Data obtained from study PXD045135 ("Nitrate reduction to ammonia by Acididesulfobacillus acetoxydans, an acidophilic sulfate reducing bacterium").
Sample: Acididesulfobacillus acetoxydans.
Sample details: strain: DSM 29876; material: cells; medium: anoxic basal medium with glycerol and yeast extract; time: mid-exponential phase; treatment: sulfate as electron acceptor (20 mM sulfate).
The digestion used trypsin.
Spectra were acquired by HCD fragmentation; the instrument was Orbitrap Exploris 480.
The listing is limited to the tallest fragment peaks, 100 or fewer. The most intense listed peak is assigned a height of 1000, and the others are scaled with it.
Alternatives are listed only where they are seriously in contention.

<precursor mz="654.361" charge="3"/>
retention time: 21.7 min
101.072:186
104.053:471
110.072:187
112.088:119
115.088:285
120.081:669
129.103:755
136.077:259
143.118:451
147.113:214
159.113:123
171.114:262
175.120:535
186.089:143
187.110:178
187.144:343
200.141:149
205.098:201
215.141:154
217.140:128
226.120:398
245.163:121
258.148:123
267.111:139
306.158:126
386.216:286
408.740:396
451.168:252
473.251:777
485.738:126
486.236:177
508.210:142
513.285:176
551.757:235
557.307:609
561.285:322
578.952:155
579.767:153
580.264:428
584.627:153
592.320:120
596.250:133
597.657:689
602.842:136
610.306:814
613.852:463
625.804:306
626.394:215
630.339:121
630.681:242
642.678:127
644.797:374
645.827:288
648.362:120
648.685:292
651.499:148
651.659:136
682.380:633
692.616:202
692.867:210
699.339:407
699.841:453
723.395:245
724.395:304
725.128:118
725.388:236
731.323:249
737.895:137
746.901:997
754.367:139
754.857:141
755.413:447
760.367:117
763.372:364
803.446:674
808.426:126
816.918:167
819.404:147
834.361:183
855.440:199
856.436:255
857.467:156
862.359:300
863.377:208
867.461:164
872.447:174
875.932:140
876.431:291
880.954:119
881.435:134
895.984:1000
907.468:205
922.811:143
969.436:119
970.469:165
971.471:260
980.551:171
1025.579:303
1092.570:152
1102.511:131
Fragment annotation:
895.98 y16^2
746.90 y13^2
597.66 y16^3
803.45 y14^2
682.38 y12^2
557.31 y10^2
175.12 y1
613.85 y11^2
143.12 a2
408.74 y7^2
648.69 precursor-NH3^3
171.11 b2
630.68 y17^3
110.07 imm H
101.07 imm Q
200.14 a3
737.90 y13-H2O^2
648.36 precursor-H2O^3
112.09 imm R-NH3
Peptide: AVGQIEHLPAEARTELAR
ID confidence: 0.99
Alternative assignments: none
Elemental formula: C84H141N27O27 | Theoretical neutral mass: 1960.0490 Da | Explained intensity: 30% | Cleavages seen: 9 of 17 | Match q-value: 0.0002 | Taxon: Acididesulfobacillus acetoxydans | Measured neutral mass: 1960.061 Da
Likely co-fragmented peptide: FGMDMIHSPNR, charge 2, m/z 652.80; its peaks: b2 205.10, y3 386.22, b4 451.17, y4 473.25, y5 610.31, y6 723.40